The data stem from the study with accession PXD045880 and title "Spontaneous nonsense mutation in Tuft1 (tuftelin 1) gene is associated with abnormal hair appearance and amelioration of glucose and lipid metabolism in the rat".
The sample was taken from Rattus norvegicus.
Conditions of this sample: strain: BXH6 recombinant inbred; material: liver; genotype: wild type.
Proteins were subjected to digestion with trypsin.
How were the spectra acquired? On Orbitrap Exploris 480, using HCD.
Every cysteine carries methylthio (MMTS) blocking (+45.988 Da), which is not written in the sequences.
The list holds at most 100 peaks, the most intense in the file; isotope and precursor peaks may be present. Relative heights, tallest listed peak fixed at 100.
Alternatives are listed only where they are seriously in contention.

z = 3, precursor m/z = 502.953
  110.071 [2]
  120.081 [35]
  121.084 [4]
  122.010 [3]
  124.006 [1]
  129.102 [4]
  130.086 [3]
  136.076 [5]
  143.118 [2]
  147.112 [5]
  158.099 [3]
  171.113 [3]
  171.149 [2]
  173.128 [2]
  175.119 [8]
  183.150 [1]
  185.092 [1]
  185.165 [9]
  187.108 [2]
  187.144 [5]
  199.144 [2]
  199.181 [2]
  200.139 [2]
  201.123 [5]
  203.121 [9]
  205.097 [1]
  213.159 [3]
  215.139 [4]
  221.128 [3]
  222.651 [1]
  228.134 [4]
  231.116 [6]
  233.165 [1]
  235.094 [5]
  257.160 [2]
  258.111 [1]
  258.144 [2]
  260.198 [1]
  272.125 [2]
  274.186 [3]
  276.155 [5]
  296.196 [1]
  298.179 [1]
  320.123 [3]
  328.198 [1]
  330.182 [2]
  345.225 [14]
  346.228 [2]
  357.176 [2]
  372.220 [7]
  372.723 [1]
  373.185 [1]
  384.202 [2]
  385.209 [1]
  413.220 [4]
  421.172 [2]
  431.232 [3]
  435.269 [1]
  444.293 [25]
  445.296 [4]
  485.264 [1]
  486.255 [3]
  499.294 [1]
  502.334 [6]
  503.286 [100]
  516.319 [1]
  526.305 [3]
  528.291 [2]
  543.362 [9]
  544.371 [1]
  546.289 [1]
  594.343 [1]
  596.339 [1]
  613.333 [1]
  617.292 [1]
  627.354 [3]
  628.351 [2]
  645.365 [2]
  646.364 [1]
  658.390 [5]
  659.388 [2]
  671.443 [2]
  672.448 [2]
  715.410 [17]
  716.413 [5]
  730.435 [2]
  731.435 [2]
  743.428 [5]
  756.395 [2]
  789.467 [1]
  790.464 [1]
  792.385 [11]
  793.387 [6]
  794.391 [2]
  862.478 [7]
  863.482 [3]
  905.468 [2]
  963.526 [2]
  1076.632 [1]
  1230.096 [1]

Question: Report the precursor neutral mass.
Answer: 1505.837 Da, where the mass equals 3 times (m/z − 1.00728).

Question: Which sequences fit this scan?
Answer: MVVTLTFGDVVAVR [99%]

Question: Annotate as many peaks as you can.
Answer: 120.081 is imm. F | 444.293 is y4+ | 715.410 is y7+ | 345.225 is y3+ | 543.362 is y5+ | 203.121 is a2+ | 175.119 is y1+ | 862.478 is y8+ | 231.116 is b2+ | 201.123 is internal VT | 716.413 is y7+ 13C | 658.390 is y6+ | 187.144 is internal TL-CO | 445.296 is y4+ 13C | 121.084 is imm. F 13C | 215.139 is internal TL | 413.220 is b4-H2O+ | 863.482 is y8+ 13C | 431.232 is b4+ | 274.186 is y2+ | 627.354 is b6-H2O+ | 171.113 is internal VA | 526.305 is b5-H2O+ | 320.123 is internal FGD | 645.365 is b6+ | 173.128 is internal VT-CO | 143.118 is internal VA-CO | 199.144 is internal VV | 963.526 is y9+ | 171.149 is internal VV-CO | 257.160 is y2-NH3+ | 659.388 is y6+ 13C | 346.228 is y3+ 13C | 421.172 is internal TFGD | 628.351 is b6-H2O+ 13C | 330.182 is b3+ | 272.125 is internal GDV | 385.209 is internal DVVA | 646.364 is b6+ 13C | 544.371 is y5+ 13C | 328.198 is y3-NH3+ | 222.651 is y4++ | 205.097 is internal FG

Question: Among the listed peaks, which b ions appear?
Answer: b2, b3, b4 and b6.

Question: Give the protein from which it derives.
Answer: Fatty acid-binding protein, brain (Fabp7, P55051), residues 114 to 127.